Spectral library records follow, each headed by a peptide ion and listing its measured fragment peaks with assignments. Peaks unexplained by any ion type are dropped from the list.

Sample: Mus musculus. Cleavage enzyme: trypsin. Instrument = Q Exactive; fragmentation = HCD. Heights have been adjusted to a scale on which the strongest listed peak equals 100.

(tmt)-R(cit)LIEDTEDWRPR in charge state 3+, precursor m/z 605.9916
102.056 <5> [imm E] / 112.087 <6> [imm R-17] / 157.109 <2> [y1-18] /
158.093 <4> [y1-17] / 159.092 <10> [imm W] / 175.119 <21> [y1] /
203.103 <4> [TE-28 internal] / 230.170 <12> [tag ion] / 231.098 <2> [TE internal] /
254.161 <4> [y2-18] / 255.145 <5> [y2-17] / 272.172 <25> [y2] /
299.166 <4> [y4-17^2+] / 307.680 <100> [y4^2+] / 343.188 <5> [WR internal] /
346.125 <3> [EDT internal] / 365.194 <5> [y5^2+] / 387.256 <15> [b1] /
411.247 <4> [y3-17] / 480.239 <19> [y7^2+] / 483.313 <9> [b2-17] /
500.340 <15> [b2] / 596.398 <6> [b3-17] / 597.326 <10> [y4-17] /
600.315 <3> [precursor-17^3+] / 600.649 <5> [precursor-17^3+ isotope] / 613.425 <7> [b3] /
614.353 <8> [y4] / 712.353 <5> [y5-17] / 725.438 <3> [b4-17] /
840.468 <6> [b5-17] / 857.495 <4> [b5] / 1185.586 <2> [b8-17]
Est. probability: 0.90

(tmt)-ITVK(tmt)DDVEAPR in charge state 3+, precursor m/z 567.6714
102.056 <4> [imm E] / 112.087 <7> [imm R-17] / 157.109 <3> [y1-18] /
158.093 <12> [y1-17] / 175.119 <41> [y1] / 230.171 <100> [tag ion] /
255.145 <40> [y2-17] / 272.172 <19> [y2] / 315.260 <20> [a1] /
326.182 <9> [y3-17] / 343.209 <53> [y3] / 343.254 <24> [b1] /
444.303 <12> [b2] / 450.817 <6> [b4^2+] / 472.253 <5> [y4] /
508.332 <28> [b5^2+] / 543.371 <6> [b3] / 565.846 <85> [b6^2+] /
571.321 <50> [y5] / 588.318 <4> [K(tmt)DD internal] / 615.380 <14> [b7^2+] /
673.407 <4> [TVK(tmt)D internal] / 679.903 <33> [b8^2+] / 686.347 <22> [y6] /
715.421 <8> [b9^2+] / 801.374 <4> [y7]
Est. probability: 0.99